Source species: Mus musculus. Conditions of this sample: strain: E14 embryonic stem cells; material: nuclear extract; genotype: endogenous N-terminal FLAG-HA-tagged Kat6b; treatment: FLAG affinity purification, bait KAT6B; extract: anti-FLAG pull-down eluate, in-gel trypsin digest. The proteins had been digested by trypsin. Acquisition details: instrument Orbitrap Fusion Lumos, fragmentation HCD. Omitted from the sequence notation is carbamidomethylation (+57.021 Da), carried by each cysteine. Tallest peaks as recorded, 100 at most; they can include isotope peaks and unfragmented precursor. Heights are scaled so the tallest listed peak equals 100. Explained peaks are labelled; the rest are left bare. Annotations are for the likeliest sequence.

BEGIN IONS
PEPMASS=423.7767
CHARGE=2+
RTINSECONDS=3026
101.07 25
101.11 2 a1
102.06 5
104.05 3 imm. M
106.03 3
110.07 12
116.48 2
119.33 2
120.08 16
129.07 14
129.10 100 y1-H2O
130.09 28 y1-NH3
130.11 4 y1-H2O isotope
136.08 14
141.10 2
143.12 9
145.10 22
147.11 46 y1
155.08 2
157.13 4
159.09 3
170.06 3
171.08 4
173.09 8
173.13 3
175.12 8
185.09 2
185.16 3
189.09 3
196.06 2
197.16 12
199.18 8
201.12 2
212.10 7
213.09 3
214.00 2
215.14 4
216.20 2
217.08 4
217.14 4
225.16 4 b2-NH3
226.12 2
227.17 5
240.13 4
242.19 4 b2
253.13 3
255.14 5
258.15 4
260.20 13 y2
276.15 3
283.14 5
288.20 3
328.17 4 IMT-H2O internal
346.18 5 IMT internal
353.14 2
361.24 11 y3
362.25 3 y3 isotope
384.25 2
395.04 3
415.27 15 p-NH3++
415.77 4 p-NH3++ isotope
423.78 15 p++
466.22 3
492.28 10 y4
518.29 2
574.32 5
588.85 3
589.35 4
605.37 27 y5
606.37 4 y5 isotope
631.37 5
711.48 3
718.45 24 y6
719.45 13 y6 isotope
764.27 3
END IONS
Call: KLIMTLK (0.99)
PTMs: none; Calculated mass: 845.5408 Da; Mass error: -2.4 ppm; Matched intensity: 54%; Backbone bonds with an ion: 6 of 6; Measured neutral mass: 845.539 Da